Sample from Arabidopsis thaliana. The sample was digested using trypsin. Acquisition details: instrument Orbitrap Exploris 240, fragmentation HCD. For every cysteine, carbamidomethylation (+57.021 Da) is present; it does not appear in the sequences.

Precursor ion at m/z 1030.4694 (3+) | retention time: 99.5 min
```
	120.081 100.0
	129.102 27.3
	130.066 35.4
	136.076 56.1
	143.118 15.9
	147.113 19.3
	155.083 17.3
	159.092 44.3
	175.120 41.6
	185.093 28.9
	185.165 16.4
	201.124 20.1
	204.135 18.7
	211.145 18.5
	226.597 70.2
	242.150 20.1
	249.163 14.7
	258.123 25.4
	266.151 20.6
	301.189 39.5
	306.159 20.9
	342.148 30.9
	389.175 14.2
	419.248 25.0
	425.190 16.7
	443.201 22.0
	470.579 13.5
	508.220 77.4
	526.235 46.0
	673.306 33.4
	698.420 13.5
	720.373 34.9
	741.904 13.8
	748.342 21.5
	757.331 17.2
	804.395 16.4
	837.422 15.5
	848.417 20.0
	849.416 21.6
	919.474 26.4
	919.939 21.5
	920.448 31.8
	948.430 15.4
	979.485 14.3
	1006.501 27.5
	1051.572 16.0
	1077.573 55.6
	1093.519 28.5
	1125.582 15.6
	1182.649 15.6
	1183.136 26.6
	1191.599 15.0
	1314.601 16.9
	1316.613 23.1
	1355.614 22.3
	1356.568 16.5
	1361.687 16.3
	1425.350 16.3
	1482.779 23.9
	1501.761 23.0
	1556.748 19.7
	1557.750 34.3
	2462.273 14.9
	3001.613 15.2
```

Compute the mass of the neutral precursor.
Applying (m/z − 1.00728) × 3 yields 3088.386 Da.

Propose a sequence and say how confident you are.
(-17.03)-QMVTTFGMSDIGPWSLM(+15.99)DSSAQSDVIMR (99%)

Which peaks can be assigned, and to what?
175.12 is y_1, 306.16 is y_2, 419.25 is y_3, 720.37 is y_6, 848.42 is y_7, 919.47 is y_8, 1006.50 is y_9, 1093.52 is y_10, 1355.61 is y_12, 919.94 is y_16++, 948.43 is y_17++, 342.15 is b_3, 443.20 is b_4, 748.34 is b_7, 425.19 is b_4-H2O, 526.24 is b_5-H2O, 673.31 is b_6-H2O, 120.08 is immonium F, 159.09 is immonium W, 849.42 is y_7 M+1, 920.45 is y_16++ M+1

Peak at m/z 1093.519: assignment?
m/z 1093.519 is due to y_10, that is, the last 10 residues (SSAQSDVIMR), charge 1+.

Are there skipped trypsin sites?
None were missed.